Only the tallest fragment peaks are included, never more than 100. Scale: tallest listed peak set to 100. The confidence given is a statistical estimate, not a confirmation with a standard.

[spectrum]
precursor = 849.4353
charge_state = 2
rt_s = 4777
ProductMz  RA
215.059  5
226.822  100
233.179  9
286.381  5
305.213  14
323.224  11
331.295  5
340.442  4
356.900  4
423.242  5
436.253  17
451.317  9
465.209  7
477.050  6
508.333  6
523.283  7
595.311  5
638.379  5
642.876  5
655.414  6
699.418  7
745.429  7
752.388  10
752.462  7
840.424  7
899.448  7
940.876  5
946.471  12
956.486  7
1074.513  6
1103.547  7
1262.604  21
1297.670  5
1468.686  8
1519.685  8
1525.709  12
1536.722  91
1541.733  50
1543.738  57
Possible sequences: {"[TMTpro]-MSTQFGFLGSYR": "99%"}
Mods: a TMTpro tag on the N-terminus
Elemental formula: C71[13C]7H117N17[15N]2O21S
Precursor error: -0.4 ppm
Intensity explained: 22%
Bond coverage: 7 of 11
Order not fixed by the main ion series: L8-R12
Assigned peaks:
* 305.213 = tag ion
* 436.253 = b1
* 465.209 = y4-NH3
* 523.283 = b2
* 595.311 = y5
* 752.388 = b4
* 840.424 = parent-H2O²⁺
* 899.448 = b5
* 946.471 = y8
* 956.486 = b6
* 1074.513 = y9
* 1103.547 = b7
* 1262.604 = y11

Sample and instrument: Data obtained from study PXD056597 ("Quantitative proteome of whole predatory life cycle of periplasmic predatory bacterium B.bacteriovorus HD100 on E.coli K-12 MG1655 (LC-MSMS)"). Origin (species): Bdellovibrio bacteriovorus HD100. The sample: strain: HD100 and K-12 MG1655; material: cell pellet; genotype: wild type; medium: Ca/HEPES buffer. Proteins were cut into peptides with trypsin. MS instrument: Orbitrap Fusion Lumos.